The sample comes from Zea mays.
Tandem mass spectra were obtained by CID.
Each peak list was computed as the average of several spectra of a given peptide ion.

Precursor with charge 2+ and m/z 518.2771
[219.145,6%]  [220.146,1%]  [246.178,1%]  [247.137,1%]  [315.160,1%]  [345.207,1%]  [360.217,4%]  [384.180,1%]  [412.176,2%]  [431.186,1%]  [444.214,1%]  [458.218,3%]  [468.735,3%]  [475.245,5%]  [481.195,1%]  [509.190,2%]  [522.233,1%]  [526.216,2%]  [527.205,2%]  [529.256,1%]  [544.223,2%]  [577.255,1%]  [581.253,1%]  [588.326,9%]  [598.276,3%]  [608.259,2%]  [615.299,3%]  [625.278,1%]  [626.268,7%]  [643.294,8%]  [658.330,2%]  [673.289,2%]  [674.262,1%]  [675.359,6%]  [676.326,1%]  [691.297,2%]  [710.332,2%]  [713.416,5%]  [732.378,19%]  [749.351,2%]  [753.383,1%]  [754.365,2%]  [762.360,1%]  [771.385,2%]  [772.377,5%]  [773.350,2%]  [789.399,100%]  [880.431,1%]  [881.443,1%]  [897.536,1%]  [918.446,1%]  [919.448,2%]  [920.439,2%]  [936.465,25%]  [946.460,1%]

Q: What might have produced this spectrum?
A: VFGGSLDNVK
ID confidence: firm
Lower-ranked matches: none

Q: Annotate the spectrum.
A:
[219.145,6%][a2]  [220.146,1%][a2 iso1]  [246.178,1%][y2]  [247.137,1%][b2]  [315.160,1%][int. GGSL]  [345.207,1%][n/a]  [360.217,4%][y3]  [384.180,1%][n/a]  [412.176,2%][n/a]  [431.186,1%][n/a]  [444.214,1%][n/a]  [458.218,3%][y4-NH3]  [468.735,3%][y9 2+]  [475.245,5%][y4]  [481.195,1%][n/a]  [509.190,2%][n/a]  [522.233,1%][n/a]  [526.216,2%][n/a]  [527.205,2%][n/a]  [529.256,1%][n/a]  [544.223,2%][n/a]  [577.255,1%][n/a]  [581.253,1%][n/a]  [588.326,9%][y5]  [598.276,3%][n/a]  [608.259,2%][n/a]  [615.299,3%][n/a]  [625.278,1%][n/a]  [626.268,7%][n/a]  [643.294,8%][n/a]  [658.330,2%][n/a]  [673.289,2%][n/a]  [674.262,1%][n/a]  [675.359,6%][y6]  [676.326,1%][b7]  [691.297,2%][n/a]  [710.332,2%][n/a]  [713.416,5%][n/a]  [732.378,19%][y7]  [749.351,2%][n/a]  [753.383,1%][n/a]  [754.365,2%][n/a]  [762.360,1%][n/a]  [771.385,2%][y8-H2O]  [772.377,5%][n/a]  [773.350,2%][n/a]  [789.399,100%][y8]  [880.431,1%][n/a]  [881.443,1%][n/a]  [897.536,1%][n/a]  [918.446,1%][y9-H2O]  [919.448,2%][y9-NH3]  [920.439,2%][y9-NH3 iso1]  [936.465,25%][y9]  [946.460,1%][n/a]